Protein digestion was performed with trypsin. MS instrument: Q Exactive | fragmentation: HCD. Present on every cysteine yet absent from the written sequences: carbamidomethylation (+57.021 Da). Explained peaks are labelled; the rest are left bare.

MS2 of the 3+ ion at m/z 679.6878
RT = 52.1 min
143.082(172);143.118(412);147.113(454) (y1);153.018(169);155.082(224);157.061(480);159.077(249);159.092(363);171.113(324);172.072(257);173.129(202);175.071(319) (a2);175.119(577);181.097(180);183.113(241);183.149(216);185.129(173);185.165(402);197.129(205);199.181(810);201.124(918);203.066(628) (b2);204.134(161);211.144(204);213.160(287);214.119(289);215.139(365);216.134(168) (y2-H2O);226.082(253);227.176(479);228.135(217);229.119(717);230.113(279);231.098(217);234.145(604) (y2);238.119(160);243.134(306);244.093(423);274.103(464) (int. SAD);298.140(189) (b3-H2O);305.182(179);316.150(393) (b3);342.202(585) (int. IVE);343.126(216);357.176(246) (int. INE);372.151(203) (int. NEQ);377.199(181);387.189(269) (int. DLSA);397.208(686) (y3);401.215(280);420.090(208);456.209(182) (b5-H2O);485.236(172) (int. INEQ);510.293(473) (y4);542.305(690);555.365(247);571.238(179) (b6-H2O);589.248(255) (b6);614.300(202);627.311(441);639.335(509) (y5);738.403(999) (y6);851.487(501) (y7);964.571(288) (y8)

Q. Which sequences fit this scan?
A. SDLSADINEQLIVELYSK
Confidence: high